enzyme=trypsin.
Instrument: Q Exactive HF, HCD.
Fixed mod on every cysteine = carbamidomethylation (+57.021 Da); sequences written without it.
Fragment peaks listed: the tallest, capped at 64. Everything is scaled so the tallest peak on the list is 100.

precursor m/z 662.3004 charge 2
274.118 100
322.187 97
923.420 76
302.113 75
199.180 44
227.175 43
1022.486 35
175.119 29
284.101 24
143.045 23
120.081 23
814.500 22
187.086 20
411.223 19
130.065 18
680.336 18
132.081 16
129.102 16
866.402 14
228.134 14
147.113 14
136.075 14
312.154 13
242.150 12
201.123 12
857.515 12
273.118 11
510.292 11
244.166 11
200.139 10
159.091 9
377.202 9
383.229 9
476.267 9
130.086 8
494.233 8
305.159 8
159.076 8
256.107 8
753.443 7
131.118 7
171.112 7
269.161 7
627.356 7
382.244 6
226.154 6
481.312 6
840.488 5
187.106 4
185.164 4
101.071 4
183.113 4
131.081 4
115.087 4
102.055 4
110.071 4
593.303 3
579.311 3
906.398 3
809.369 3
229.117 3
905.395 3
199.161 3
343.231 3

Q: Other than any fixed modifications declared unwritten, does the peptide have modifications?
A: No modifications to list.

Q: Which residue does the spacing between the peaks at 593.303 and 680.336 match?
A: The two peaks differ by 87.033; this matches serine (S), residue mass 87.032.

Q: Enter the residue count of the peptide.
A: It contains 12 residues.

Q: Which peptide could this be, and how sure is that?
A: DWVGGESVGDFR, probability 0.99

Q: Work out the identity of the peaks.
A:
mz,ion
274.118,a2
322.187,y2
923.420,y9
302.113,b2
1022.486,y10
175.119,y1
284.101,b2-H2O
120.081,immonium F
680.336,y6
866.402,y8
159.091,immonium W
494.233,y4
305.159,y2-NH3
187.106,int. SV
102.055,immonium E
593.303,y5
906.398,y9-NH3

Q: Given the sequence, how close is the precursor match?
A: By calculation the m/z is 662.3018, which means an error of -2.2 ppm.

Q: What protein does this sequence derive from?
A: Protein fucoxanthin chlorophyll a/c protein (PTTT1_LOCUS16897, A0A8J9S4P9), residues 138 to 149.

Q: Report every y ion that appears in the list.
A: y1, y2, y4, y5, y6, y8, y9 and y10.

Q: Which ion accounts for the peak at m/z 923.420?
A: The peak at m/z 923.420 is assigned to y9, which represents the last 9 residues (GGESVGDFR), charge 1+.